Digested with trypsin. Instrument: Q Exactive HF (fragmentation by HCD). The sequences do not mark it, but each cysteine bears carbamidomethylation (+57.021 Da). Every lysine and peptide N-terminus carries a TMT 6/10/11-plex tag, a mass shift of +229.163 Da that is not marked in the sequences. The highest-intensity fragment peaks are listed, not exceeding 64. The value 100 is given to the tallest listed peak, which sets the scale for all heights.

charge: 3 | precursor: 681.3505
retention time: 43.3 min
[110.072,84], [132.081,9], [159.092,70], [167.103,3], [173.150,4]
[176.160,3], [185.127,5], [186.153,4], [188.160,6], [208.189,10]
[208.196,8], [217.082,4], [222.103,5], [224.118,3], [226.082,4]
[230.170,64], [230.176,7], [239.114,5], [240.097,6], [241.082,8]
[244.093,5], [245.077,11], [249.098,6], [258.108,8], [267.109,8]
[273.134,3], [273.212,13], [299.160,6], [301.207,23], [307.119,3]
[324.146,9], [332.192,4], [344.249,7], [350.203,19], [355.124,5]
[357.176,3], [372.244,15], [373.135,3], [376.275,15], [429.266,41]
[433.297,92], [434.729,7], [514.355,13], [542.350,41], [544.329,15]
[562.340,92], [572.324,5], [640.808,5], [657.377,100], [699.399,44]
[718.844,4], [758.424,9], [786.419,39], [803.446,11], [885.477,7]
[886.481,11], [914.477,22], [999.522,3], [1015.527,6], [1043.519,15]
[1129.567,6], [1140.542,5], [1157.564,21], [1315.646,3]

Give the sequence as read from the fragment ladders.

Precursor m/z = 681.3505, charge = 3+, neutral mass = 2041.030 Da.

y ions, from the C-terminus, starting at water plus a proton (19.018):
y1 376.275: +357.257 = K(+229.16)
y2 433.297: +57.022 = G
y3 562.340: +129.043 = E
y4 699.399: +137.059 = H
y5 885.477: +186.078 = W
y6 999.522: +114.045 = N
Step from the last y ion to MH+: 1042.51 = an unassigned stretch

b-ion series, N-terminus onward, starting at 1.007 (a proton):
b1 301.207: +300.200 = A with the terminal +229.16
b2 372.244: +71.037 = A
b3 429.266: +57.022 = G
b4 542.350: +113.084 = L/I
b5 657.377: +115.027 = D
b6 786.419: +129.042 = E
b7 914.477: +128.058 = Q
b8 1043.519: +129.042 = E
b9 1157.564: +114.045 = N

The spectrum matches AAGIDEQENWHEGK, whose calculated mass is 2041.027 Da. These steps cannot tell L from I.

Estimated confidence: 0.99
Annotated peaks: 376.275 (y1), 433.297 (y2), 562.340 (y3), 699.399 (y4), 350.203 (y4^2), 885.477 (y5), 999.522 (y6), 301.207 (b1), 372.244 (b2), 429.266 (b3), 542.350 (b4), 657.377 (b5), 786.419 (b6), 914.477 (b7), 1043.519 (b8), 1157.564 (b9), 544.329 (y3-H2O), 434.729 (y5-NH3^2), 1140.542 (b9-NH3), 273.212 (a1), 344.249 (a2), 514.355 (a4), 758.424 (a6), 886.481 (a7), 1015.527 (a8), 1129.567 (a9), 217.082 (internal DE-CO), 226.082 (internal EN-H2O), 239.114 (internal HE-CO), 240.097 (internal EQ-H2O), 244.093 (internal EN), 245.077 (internal DE), 249.098 (internal HE-H2O), 258.108 (internal EQ), 267.109 (internal HE), 324.146 (internal WH), 355.124 (internal DEQ-H2O), 357.176 (internal AGID), 373.135 (internal DEQ), 110.072 (H immonium), 159.092 (W immonium), 230.170 (tag ion)